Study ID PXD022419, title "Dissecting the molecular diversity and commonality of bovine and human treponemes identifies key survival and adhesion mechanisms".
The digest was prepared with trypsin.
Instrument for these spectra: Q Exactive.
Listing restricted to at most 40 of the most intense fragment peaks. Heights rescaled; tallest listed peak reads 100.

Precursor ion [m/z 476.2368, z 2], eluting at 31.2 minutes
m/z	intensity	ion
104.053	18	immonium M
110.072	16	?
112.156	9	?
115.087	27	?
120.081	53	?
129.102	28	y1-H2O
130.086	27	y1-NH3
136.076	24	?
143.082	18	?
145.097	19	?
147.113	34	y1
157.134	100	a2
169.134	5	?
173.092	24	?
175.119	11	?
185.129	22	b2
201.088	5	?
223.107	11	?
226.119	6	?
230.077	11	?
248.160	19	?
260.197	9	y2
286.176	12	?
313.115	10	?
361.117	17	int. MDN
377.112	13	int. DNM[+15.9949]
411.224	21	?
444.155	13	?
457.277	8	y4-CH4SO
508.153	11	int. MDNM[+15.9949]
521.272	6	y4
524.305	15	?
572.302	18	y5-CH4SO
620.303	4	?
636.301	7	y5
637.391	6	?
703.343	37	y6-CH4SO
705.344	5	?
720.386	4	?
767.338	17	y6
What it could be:
1. ALMDNM[+15.9949]IK 95%
Mods: oxidation on M6 | Molecular formula: C39H70N10O13S2 | Calculated monoisotopic mass: 950.4565 Da | Precursor error: +2.6 ppm | Backbone bonds with an ion: 5 of 7 | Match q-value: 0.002 | Neutral mass: 950.459 Da | Order taken from the database: A1-L2, N5-M6